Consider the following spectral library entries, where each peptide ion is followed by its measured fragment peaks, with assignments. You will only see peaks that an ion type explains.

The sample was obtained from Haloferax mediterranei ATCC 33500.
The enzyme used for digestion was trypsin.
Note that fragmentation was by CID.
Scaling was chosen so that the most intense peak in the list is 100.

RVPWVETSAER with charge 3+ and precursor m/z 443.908
  [70.064:29] "imm. P"
  [72.079:100] "imm. V"
  [84.043:12] "imm. E-H2O"
  [102.054:24] "imm. E"
  [158.093:12] "y1-NH3"
  [201.121:10] "int(VE-CO)"
  [229.120:16] "int(VE)"
  [231.095:11] "int(ET)"
  [270.158:15] "b4^2+"
  [273.139:14] "y5-H2O^2+"
  [319.692:19] "b5^2+"
  [375.198:14] "y3"
  [437.894:14] "precursor-H2O^3+"
  [462.230:25] "y4"
  [539.306:59] "b4"
  [563.278:28] "y5"
  [610.382:11] "a5"
  [638.378:31] "b5"
  [674.315:8] "y6-H2O"
  [692.319:34] "y6"
  [767.420:9] "b6"
ID confidence: 90%

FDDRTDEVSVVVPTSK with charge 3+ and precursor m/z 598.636
  [60.043:3] "imm. S"
  [70.064:3] "imm. P"
  [72.080:100] "imm. V"
  [84.080:3] "imm. K-NH3"
  [120.080:11] "imm. F"
  [147.113:4] "y1"
  [199.144:6] "int(VV)"
  [216.132:4] "y2-H2O"
  [234.147:5] "y2"
  [298.211:3] "int(VVV)"
  [414.235:7] "y4-H2O"
  [431.168:3] "b7-H2O^2+"
  [432.245:33] "y4"
  [480.699:4] "b8-H2O^2+"
  [489.714:10] "b8^2+"
  [524.220:7] "b9-H2O^2+"
  [531.313:19] "y5"
  [533.234:3] "b9^2+"
  [573.752:4] "b10-H2O^2+"
  [574.256:5] "b10-NH3^2+"
  [592.960:4] "precursor-NH3^3+"
  [630.381:30] "y6"
  [632.292:5] "b11^2+"
  [729.451:14] "y7"
  [750.299:6] "b6"
  [816.478:17] "y8"
  [851.348:4] "a7"
  [879.347:14] "b7"
  [978.415:11] "b8"
  [1047.436:10] "b9-H2O"
  [1065.438:8] "b9"
  [1164.510:7] "b10"
ID confidence: 99%

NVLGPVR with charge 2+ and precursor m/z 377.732
  [70.065:4] "imm. P"
  [72.080:19] "imm. V"
  [86.095:9] "imm. L/I"
  [87.054:3] "a1"
  [175.120:5] "y1"
  [186.123:100] "a2"
  [197.130:1] "int(PV)"
  [214.118:48] "b2"
  [268.166:1] "int(LGP)"
  [271.179:2] "y5^2+"
  [309.193:1] "b3-H2O"
  [310.173:1] "b3-NH3"
  [320.706:2] "y6^2+"
  [327.204:8] "b3"
  [367.198:2] "b4-NH3"
  [369.215:3] "precursor-NH3^2+"
  [371.243:4] "y3"
  [411.233:3] "y4-NH3"
  [428.261:38] "y4"
  [524.315:2] "y5-NH3"
  [541.345:97] "y5"
  [640.414:3] "y6"
ID confidence: 99%

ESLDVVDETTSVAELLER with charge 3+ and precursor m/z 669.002
  [72.081:50] "imm. V"
  [74.060:34] "imm. T"
  [86.096:100] "imm. L/I"
  [175.119:14] "y1"
  [189.086:26] "a2"
  [217.082:14] "b2"
  [304.159:18] "y2"
  [346.120:16] "int(DET)"
  [417.240:25] "y3"
  [445.187:18] "b4"
  [526.247:32] "b5-H2O"
  [544.260:18] "b5"
  [615.327:23] "y11-H2O^2+"
  [643.325:15] "b6"
  [659.373:16] "y5"
  [730.404:73] "y6"
  [829.474:14] "y7"
  [916.511:38] "y8"
  [1017.553:14] "y9"
ID confidence: 99%

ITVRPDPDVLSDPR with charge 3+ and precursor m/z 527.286
  [70.065:18] "imm. P"
  [72.080:52] "imm. V"
  [86.096:68] "imm. L/I"
  [112.087:3] "imm. R-NH3"
  [175.119:9] "y1"
  [187.143:3] "a2"
  [194.102:5] "y3^2+"
  [213.086:5] "int(PD)"
  [215.137:3] "b2"
  [272.170:100] "y2"
  [370.171:5] "y3-NH3"
  [440.722:4] "y8-H2O^2+"
  [447.741:8] "b8^2+"
  [470.301:3] "b4"
  [474.232:21] "y4"
  [497.269:7] "b9^2+"
  [521.281:7] "precursor-H2O^3+"
  [553.813:9] "b10^2+"
  [587.311:23] "y5"
  [682.388:9] "b6"
  [686.379:4] "y6"
  [733.882:8] "y13^2+"
  [881.443:3] "y8-NH3"
  [894.466:26] "b8"
  [993.532:21] "b9"
ID confidence: 99%